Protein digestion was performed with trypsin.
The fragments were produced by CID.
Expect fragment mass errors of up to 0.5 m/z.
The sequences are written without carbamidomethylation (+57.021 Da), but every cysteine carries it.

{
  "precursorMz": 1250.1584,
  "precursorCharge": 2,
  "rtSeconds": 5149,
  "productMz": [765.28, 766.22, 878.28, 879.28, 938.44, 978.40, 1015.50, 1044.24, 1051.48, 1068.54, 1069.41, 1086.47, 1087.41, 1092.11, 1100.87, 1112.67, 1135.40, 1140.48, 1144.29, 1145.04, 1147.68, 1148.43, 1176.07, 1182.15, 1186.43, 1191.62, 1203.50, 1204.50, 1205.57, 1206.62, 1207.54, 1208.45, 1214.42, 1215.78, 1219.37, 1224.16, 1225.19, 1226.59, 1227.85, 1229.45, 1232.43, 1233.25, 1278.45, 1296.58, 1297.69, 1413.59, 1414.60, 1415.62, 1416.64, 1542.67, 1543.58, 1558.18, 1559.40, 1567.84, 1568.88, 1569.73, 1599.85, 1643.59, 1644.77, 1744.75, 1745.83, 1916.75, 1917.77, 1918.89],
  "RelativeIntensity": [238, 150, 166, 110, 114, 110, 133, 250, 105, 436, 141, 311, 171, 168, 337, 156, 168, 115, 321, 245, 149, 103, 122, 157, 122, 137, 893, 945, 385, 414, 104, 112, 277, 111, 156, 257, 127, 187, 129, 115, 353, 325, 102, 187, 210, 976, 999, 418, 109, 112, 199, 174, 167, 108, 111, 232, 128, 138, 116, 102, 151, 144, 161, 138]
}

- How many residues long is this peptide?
  24 residues.

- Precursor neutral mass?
  Mass (neutral) 2498.302 Da, computed as (m/z − 1.00728) × 2.

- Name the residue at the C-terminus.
  Arginine [R].

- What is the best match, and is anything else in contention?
  VISLGIGDTTEPIPEVITSAMAER - high, 99%

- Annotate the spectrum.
  765.28 -> y7, 766.22 -> y7 iso1, 878.28 -> y8, 879.28 -> y8 iso1, 1015.50 -> y19(2+), 1068.54 -> b11-H2O, 1069.41 -> b11-H2O iso1, 1086.47 -> b11, 1087.41 -> b11 iso1, 1100.87 -> y21(2+), 1144.29 -> y22(2+), 1203.50 -> y11, 1296.58 -> b13, 1413.59 -> y13, 1414.60 -> y13 iso1, 1542.67 -> y14, 1744.75 -> y16, 1916.75 -> y18, 1917.77 -> y18 iso1

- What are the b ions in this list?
  b11 and b13.

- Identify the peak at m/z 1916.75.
  m/z 1916.75 is identified as y18, representing the last 18 residues (GDTTEPIPEVITSAMAER), charge 1+.

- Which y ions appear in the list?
  y7, y8, y11, y13, y14, y16, y18, y19, y21 and y22.

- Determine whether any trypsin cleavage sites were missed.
  None.